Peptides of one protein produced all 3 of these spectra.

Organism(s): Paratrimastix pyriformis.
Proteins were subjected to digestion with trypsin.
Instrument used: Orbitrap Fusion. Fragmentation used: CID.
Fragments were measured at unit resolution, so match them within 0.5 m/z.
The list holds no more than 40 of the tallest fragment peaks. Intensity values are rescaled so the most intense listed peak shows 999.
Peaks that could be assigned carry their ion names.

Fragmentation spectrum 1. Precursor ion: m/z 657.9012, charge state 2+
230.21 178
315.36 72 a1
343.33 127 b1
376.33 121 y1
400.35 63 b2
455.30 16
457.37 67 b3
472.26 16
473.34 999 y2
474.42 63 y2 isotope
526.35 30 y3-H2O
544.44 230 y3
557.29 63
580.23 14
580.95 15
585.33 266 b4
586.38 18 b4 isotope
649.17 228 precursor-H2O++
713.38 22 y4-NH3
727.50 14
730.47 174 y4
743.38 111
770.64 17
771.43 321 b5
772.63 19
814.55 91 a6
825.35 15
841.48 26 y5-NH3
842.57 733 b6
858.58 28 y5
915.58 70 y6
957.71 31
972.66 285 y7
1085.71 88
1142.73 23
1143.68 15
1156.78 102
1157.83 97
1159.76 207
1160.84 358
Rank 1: [+229.1629]-LGGQWAPK[+229.1629] (99%)

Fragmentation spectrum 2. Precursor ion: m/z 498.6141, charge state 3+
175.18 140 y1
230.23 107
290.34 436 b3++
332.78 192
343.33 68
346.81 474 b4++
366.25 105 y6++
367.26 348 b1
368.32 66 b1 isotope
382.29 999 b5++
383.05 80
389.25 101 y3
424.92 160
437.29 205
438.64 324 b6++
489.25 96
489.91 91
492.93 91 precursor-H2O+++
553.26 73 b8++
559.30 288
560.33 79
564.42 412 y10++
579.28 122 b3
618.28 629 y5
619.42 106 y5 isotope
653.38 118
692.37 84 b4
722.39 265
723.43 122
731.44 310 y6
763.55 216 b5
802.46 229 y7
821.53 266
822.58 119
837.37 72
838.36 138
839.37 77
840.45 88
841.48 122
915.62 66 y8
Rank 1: [+229.1629]-HPDIAINDTIR (99%)

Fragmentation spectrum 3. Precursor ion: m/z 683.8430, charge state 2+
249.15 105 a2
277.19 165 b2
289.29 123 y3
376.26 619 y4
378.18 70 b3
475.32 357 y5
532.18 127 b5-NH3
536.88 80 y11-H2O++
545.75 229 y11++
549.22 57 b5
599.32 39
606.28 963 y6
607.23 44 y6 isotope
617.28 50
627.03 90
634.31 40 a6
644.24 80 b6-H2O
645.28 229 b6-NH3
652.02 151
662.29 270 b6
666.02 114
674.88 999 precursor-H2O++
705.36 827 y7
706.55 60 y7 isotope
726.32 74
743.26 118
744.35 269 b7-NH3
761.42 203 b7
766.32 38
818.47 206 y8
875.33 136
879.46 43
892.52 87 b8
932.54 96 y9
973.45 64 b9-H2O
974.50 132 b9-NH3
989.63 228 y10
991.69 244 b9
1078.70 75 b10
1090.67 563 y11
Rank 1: FETGNLVMVSGGR (99%)

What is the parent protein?
40S ribosomal protein S4 (PAPYR_1724, A0ABQ8UVP0).

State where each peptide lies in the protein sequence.
LGGQWAPK (23-30), HPDIAINDTIR (151-161), FETGNLVMVSGGR (175-187).

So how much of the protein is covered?
32 of the 273 residues, or 12%.